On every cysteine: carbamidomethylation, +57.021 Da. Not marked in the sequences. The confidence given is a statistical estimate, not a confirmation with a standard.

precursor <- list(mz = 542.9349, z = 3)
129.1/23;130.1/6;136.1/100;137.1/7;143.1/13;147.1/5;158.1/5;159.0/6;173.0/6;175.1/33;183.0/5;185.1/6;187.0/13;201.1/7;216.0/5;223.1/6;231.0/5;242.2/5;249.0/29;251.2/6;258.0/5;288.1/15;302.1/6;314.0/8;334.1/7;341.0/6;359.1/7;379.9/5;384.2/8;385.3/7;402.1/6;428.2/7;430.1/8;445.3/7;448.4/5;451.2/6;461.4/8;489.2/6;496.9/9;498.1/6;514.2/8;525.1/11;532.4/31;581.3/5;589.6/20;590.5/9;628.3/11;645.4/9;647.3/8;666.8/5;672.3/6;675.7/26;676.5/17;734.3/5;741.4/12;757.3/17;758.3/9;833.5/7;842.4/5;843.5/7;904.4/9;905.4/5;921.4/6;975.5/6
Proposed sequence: LYGDDAAYLAEGGRR
Posterior probability: 0.99
PTMs: none
Bond coverage: 11 of 14
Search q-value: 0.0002
Source protein: TIAM Rac1 associated GEF 1 (Tiam1, A0ABK0LCY7)
Organism: Rattus norvegicus
Measured neutral mass: 1625.783 Da
Stretches of unproven order: A10-E11, G12-R14
Peak annotations: [(136.1, "immonium Y"), (175.1, "y1"), (249.0, "a2"), (334.1, "b3"), (379.9, "y7(2+)"), (428.2, "y4-NH3"), (445.3, "y4"), (461.4, "y8(2+)"), (496.9, "y9(2+)"), (532.4, "y10(2+)"), (589.6, "y11(2+)"), (628.3, "y6-NH3"), (645.4, "y6"), (647.3, "y12(2+)"), (675.7, "y13(2+)"), (741.4, "y7-NH3"), (757.3, "y14(2+)"), (904.4, "y8-NH3"), (905.4, "y8-NH3 M+1"), (921.4, "y8")]

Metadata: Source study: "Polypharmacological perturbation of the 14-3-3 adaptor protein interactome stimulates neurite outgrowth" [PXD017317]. Sample source (organism): Rattus norvegicus. Sample details: material: cortical neuron lysate; time: 7 days in vitro; extract: GST-14-3-3 epsilon pull-down. The protease here was trypsin. Data were collected on Orbitrap Fusion. The fragment scans are low resolution (about ±0.5 m/z).